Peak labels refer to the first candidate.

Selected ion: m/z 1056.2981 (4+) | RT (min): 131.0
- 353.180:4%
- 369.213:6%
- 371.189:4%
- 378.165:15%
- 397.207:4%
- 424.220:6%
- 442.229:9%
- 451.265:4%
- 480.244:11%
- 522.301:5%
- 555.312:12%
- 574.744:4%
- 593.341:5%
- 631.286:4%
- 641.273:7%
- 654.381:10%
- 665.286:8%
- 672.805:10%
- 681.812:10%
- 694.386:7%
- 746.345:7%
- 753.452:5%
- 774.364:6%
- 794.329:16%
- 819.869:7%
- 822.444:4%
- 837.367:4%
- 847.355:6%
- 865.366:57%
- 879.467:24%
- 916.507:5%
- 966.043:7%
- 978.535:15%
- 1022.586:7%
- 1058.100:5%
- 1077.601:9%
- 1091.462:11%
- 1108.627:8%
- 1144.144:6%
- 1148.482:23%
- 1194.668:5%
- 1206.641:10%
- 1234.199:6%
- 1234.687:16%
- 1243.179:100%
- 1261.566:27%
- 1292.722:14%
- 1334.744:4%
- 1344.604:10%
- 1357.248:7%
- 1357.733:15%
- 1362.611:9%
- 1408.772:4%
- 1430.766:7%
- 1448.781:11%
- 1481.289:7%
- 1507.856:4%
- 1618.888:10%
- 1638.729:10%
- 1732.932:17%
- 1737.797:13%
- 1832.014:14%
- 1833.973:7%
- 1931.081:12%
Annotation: 451.27 (y3 +YIR), 522.30 (y4 +A), 593.34 (y5 +A), 694.39 (y6 +T), 822.44 (y7 +Q), 879.47 (y8 +G), 978.54 (y9 +V), 1077.60 (y10 +V), 1206.64 (y11 +E), 1334.74 (y12 +K), 1448.78 (y13 +N), 1618.89 (y15 +GI), 1732.93 (y16 +N), 1832.01 (y17 +V), 916.51 (y17^2), 1931.08 (y18 +V), 966.04 (y18^2), 1022.59 (y19^2 +I), 1058.10 (y20^2 +A), 1108.63 (y21^2 +T), 1144.14 (y22^2 +A), 1194.67 (y23^2 +T), 1243.18 (y24^2 +P), 1292.72 (y25^2 +V), 1357.25 (y26^2 +E), 1430.77 (y27^2 +F), 1481.29 (y28^2 +T), 665.29 (b6), 794.33 (b7 +E), 865.37 (b8 +A), 1091.46 (b10 +PE), 1148.48 (b11 +G), 574.74 (b11^2), 1261.57 (b12 +I), 631.29 (b12^2), 1362.61 (b13 +T), 681.81 (b13^2), 1638.73 (b15 +FE), 819.87 (b15^2), 1737.80 (b16 +V), 1234.20 (y24-H2O^2), 1234.69 (y24-NH3^2), 847.36 (b8-H2O), 1344.60 (b13-H2O), 672.81 (b13-H2O^2), 746.35 (b14-H2O^2), 837.37 (a8), 369.21 (internal VPTA), 371.19 (internal PTAT), 378.17 (internal TFE), 397.21 (internal VEAP), 442.23 (internal PTATA), 555.31 (internal PTATAI), 641.27 (internal PDEVEA)
Candidate peptides:
- SHPDEVEAPEGITFEVPTATAIVVNGINKEVVGQTAAYIR: almost certain, 99%
PTMs: none; Theoretical neutral mass: 4221.1594 Da; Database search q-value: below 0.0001; Measured neutral mass: 4221.163 Da

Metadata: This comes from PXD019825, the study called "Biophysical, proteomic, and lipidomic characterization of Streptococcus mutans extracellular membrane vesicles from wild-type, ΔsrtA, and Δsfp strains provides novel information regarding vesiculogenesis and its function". The sample was prepared from Streptococcus mutans serotype C. Recorded for this sample: material: cytoplasmic membrane; medium: Terleckyj defined medium; genotype: sfp deletion. The protease here was trypsin. Mass spectrometer used: Q Exactive HF.